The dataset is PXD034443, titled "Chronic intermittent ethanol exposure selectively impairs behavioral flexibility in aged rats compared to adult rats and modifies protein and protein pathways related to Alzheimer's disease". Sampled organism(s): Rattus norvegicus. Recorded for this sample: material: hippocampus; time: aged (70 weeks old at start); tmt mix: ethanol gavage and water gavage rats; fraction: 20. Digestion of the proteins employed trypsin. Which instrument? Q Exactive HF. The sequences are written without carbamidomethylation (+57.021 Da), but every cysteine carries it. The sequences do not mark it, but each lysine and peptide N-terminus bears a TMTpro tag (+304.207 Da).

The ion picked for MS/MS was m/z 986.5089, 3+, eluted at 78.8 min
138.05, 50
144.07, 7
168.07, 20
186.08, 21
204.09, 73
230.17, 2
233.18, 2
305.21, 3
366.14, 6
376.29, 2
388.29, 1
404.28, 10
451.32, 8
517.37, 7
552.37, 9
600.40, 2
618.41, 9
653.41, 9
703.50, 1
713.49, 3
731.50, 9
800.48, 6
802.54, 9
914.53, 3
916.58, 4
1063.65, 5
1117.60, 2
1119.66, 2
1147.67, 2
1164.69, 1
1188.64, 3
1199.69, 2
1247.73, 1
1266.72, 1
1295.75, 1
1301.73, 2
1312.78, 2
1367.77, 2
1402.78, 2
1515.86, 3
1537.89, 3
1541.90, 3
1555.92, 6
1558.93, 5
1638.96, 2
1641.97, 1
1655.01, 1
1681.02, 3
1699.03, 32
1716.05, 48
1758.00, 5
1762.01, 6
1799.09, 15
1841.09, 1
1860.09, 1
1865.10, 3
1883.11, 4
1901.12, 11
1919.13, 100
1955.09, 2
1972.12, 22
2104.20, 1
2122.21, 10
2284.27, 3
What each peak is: 451.32 [y1], 552.37 [y2], 653.41 [y3], 800.48 [y4], 914.53 [y5], 1199.69 [y8], 1312.78 [y9], 404.28 [b1], 517.37 [b2], 618.41 [b3], 731.50 [b4], 802.54 [b5], 916.58 [b6], 1063.65 [b7], 1164.69 [b8], 1295.75 [y9-NH3], 600.40 [b3-H2O], 713.49 [b4-H2O], 1147.67 [b8-NH3], 1247.73 [b9-H2O], 376.29 [a1], 703.50 [a4], 138.05 [HexNAc fragment], 144.07 [HexNAc fragment], 168.07 [HexNAc-2H2O], 186.08 [HexNAc-H2O], 204.09 [HexNAc], 366.14 [HexHexNAc], 1716.05 [Y0], 1919.13 [Y1], 2122.21 [Y2], 2284.27 [Y3], 305.21 [whole tag]
Matches:
#1 VLTLANFTTK, glycosylated (about 1241 Da of glycan, composition uncertain) - 0.90
Observed mass: 2956.505 Da